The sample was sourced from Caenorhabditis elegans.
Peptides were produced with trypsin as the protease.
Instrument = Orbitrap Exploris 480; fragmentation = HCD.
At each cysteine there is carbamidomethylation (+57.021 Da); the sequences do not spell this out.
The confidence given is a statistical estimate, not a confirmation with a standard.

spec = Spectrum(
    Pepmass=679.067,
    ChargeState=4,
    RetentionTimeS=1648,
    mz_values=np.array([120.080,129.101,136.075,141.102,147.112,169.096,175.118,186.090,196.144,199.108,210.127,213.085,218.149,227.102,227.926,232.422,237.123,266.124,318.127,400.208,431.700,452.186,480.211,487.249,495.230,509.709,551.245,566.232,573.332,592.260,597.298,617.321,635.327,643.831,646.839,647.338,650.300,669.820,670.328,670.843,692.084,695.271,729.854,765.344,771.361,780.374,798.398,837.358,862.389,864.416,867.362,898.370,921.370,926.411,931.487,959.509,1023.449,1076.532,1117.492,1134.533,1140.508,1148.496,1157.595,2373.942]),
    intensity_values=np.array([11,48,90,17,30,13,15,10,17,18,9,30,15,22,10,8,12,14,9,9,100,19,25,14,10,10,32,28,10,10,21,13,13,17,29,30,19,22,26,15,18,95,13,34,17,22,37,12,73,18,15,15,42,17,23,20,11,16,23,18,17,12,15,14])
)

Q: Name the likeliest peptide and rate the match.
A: HQDANEPEPVKNVTYEPDVAAM[Oxidation]DK
Confidence: 0.99
Other possibilities: none close

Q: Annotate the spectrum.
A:
mz,ion
129.101,y(1)-H2O
136.075,imm(Y)
147.112,y(1)
199.108,int. EP-CO
213.085,int. PD
227.102,int. EP
266.124,b(2)
431.700,y(8)(2+)
452.186,b(4)
480.211,y(4)
487.249,y(5)-CH4SO
509.709,b(9)(2+)
551.245,y(5)
566.232,b(5)
650.300,b(17)(3+)
695.271,b(6)
729.854,b(13)(2+)
765.344,y(7)
771.361,b(14)-H2O(2+)
780.374,b(14)(2+)
798.398,y(8)-CH4SO
862.389,y(8)
921.370,b(8)
926.411,b(16)(2+)
1023.449,b(18)-H2O(2+)
1117.492,b(10)

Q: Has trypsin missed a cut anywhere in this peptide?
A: The peptide has 1, after K11.

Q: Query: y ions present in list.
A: y1, y4, y5, y7 and y8.

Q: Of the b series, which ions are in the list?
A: b2, b4, b5, b6, b8, b9, b10, b13, b14, b16 and b17.

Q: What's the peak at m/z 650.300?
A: The ion b(17)(3+) accounts for m/z 650.300: the first 17 residues (HQDANEPEPVKNVTYEP), charge 3+.